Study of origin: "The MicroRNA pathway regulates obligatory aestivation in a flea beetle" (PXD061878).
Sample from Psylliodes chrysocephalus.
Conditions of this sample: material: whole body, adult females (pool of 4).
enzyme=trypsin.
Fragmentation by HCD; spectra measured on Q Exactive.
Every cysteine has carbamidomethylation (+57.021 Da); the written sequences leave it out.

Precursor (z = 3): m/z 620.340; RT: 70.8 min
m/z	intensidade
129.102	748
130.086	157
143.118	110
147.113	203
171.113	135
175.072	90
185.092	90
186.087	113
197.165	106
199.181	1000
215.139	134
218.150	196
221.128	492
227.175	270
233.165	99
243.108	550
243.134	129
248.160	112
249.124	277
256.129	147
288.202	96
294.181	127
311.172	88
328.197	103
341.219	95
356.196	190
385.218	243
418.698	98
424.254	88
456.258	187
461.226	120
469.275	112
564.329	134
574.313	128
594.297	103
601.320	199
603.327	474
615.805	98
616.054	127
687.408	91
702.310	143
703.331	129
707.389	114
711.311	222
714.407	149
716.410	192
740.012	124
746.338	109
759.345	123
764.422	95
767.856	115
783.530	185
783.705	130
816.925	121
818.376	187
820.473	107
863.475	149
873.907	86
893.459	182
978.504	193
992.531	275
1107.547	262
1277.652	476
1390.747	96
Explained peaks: 129.102 -> y_1-H2O+; 130.086 -> y_1-NH3+; 147.113 -> y_1+; 199.181 -> a_2+; 227.175 -> b_2+; 243.108 -> internal GGQ; 248.160 -> y_2+; 341.219 -> b_4+; 356.196 -> internal LGGQ; 385.218 -> y_3+; 456.258 -> y_4+; 469.275 -> b_5+; 603.327 -> y_5+; 716.410 -> y_6+; 816.925 -> y_15++; 863.475 -> y_7+; 978.504 -> y_8+; 1107.547 -> y_9+; 1277.652 -> y_11+; 1390.747 -> y_12+
Candidate sequences:
1. LLGGQIGLEDFIFAHTK (99%)
Modifications: none | Calculated monoisotopic mass: 1857.9989 Da | Bonds covered: 13 of 16 | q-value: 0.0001 | Source protein: PDZ domain-containing protein (PSYICH_LOCUS14204, A0A9P0DBZ0) | Protein positions: 94-110 | Order taken from the database: G7-L8